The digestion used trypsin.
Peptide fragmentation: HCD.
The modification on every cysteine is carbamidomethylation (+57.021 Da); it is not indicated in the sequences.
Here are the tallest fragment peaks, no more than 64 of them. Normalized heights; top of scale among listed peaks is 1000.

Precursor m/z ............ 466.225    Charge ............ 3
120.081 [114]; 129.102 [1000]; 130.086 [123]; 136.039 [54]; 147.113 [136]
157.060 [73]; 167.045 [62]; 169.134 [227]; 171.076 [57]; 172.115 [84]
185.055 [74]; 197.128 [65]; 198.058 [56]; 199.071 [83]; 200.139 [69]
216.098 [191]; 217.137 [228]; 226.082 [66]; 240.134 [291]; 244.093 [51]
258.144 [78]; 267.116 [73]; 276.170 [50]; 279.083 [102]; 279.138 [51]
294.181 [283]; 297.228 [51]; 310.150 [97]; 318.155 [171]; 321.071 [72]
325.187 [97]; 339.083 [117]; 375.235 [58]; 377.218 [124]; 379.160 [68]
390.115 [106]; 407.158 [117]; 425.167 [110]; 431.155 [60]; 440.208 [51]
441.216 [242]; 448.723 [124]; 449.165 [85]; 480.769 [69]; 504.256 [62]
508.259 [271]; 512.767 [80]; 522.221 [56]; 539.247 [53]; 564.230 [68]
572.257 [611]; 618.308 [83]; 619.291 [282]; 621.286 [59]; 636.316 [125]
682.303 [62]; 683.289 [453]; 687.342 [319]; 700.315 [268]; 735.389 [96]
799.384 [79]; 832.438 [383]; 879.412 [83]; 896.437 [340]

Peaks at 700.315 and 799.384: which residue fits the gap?
The gap equals 99.069 and corresponds to valine (V), which has a residue mass of 99.068.

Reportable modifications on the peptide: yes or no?
Yes. Present: oxidation on M9.

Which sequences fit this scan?
NEEKPVQMM(+15.99)FK
Assignment confidence: high, 95%
Other contenders: none

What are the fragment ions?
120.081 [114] F immonium; 129.102 [1000] y1-H2O; 130.086 [123] y1-NH3; 136.039 [54] ?; 147.113 [136] y1
157.060 [73] ?; 167.045 [62] ?; 169.134 [227] ?; 171.076 [57] ?; 172.115 [84] ?
185.055 [74] ?; 197.128 [65] ?; 198.058 [56] ?; 199.071 [83] ?; 200.139 [69] ?
216.098 [191] a2; 217.137 [228] ?; 226.082 [66] b2-H2O; 240.134 [291] ?; 244.093 [51] b2
258.144 [78] ?; 267.116 [73] ?; 276.170 [50] y2-H2O; 279.083 [102] ?; 279.138 [51] ?
294.181 [283] y2; 297.228 [51] ?; 310.150 [97] ?; 318.155 [171] ?; 321.071 [72] ?
325.187 [97] internal-PVQ; 339.083 [117] ?; 375.235 [58] ?; 377.218 [124] y3-CH4SO; 379.160 [68] ?
390.115 [106] ?; 407.158 [117] ?; 425.167 [110] ?; 431.155 [60] ?; 440.208 [51] y7-NH3++
441.216 [242] y3; 448.723 [124] y7++; 449.165 [85] ?; 480.769 [69] y8-CH4SO++; 504.256 [62] y8-NH3++
508.259 [271] y4-CH4SO; 512.767 [80] y8++; 522.221 [56] ?; 539.247 [53] ?; 564.230 [68] ?
572.257 [611] y4; 618.308 [83] ?; 619.291 [282] ?; 621.286 [59] ?; 636.316 [125] y5-CH4SO
682.303 [62] ?; 683.289 [453] y5-NH3; 687.342 [319] ?; 700.315 [268] y5; 735.389 [96] y6-CH4SO
799.384 [79] y6; 832.438 [383] y7-CH4SO; 879.412 [83] y7-NH3; 896.437 [340] y7

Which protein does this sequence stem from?
Serpin B6 (SERPINB6, P35237), residues 192 to 202.

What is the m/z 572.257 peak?
The annotation at m/z 572.257 is y4, which stands for the last 4 residues (MMFK), charge 1+.

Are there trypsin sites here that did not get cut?
Count: 0.

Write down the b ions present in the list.
b2.